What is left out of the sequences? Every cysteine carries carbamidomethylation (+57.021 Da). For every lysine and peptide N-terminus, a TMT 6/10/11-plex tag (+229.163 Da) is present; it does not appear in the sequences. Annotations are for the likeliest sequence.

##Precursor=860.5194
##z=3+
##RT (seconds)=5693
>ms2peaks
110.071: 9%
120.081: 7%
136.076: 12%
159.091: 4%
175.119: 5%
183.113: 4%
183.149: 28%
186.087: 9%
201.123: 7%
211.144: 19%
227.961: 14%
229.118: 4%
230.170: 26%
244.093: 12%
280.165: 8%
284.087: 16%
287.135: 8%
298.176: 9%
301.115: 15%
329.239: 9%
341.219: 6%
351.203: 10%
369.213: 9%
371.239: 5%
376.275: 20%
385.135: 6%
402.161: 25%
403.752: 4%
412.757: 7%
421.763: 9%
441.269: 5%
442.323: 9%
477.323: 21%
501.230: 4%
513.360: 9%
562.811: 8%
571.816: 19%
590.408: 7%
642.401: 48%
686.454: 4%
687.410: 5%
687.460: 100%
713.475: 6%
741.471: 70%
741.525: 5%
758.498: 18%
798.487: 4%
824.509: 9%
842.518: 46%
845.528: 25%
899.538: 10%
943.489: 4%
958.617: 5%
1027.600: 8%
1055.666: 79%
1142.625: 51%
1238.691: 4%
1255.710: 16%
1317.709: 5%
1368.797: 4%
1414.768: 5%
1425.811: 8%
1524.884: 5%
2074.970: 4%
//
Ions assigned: 376.275 (y1); 477.323 (y2); 590.408 (y3); 687.460 (y4); 758.498 (y5); 845.528 (y6); 958.617 (y7); 1055.666 (y8); 329.239 (b1); 442.323 (b2); 513.360 (b3); 642.401 (b4); 741.471 (b5); 842.518 (b6); 899.538 (b7); 1027.600 (b8); 1142.625 (b9); 1255.710 (b10); 1368.797 (b11); 1425.811 (b12); 1524.884 (b13); 371.239 (y5-NH3(2+)); 824.509 (b6-H2O); 1238.691 (b10-NH3); 713.475 (a5); 183.113 (int(VT-H2O)); 183.149 (int(PL-CO)); 186.087 (int(GQ)); 201.123 (int(VT)); 211.144 (int(PL)); 229.118 (int(EV)); 244.093 (int(QD)); 280.165 (int(PLS-H2O)); 287.135 (int(TGQ)); 298.176 (int(PLS)); 301.115 (int(GQD)); 369.213 (int(PLSA)); 402.161 (int(TGQD)); 230.170 (intact tag)
Top candidate: VLAEVTGQDLLGVPLSAPLTK 99%
PTMs: only the fixed ones
Molecular formula: C112[13C]8H205N25[15N]2O34
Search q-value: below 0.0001

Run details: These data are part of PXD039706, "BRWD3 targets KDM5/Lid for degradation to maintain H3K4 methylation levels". Sample from Drosophila melanogaster. The peptides come from proteins digested with trypsin. The instrument in this experiment was Orbitrap Fusion; ions were fragmented by HCD.